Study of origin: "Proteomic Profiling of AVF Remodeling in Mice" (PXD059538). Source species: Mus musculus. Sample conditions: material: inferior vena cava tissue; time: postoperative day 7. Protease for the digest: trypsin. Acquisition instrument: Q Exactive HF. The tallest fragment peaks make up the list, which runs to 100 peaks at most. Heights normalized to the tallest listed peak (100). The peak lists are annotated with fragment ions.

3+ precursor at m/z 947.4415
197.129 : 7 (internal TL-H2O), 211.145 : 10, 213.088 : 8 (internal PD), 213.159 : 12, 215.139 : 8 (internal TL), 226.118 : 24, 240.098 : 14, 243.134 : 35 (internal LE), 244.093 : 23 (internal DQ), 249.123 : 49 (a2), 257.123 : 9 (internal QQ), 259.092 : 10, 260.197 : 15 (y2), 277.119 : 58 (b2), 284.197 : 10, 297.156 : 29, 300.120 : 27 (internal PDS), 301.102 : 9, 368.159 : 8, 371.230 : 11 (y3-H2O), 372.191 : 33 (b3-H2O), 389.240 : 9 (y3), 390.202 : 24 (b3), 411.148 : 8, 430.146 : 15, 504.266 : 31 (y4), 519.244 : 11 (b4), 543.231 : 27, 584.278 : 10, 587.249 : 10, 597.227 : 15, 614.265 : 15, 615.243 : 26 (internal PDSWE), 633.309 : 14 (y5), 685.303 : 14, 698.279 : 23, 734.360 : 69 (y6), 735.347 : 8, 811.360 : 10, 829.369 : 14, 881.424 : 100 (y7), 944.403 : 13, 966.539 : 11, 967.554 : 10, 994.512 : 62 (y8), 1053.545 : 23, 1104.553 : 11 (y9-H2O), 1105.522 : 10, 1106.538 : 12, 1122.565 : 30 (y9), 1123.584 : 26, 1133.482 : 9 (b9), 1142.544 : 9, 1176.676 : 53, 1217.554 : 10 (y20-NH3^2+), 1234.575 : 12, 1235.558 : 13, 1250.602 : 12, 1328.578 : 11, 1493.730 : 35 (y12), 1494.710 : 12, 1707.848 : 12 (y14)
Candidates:
#1 EFLEPDSWETLDQQQLFTEDELK (99%)
Mods: none
Mass error: -1.7 ppm
Cleavages seen: 13 of 22
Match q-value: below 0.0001
Protein match: Nucleobindin-2 (Nucb2, P81117)
Residues: 326-348
Organism: Mus musculus
Precursor neutral mass: 2839.303 Da
Order taken from the database: E1-F2, P5-E9, T10-L11, D12-Q14, L22-K23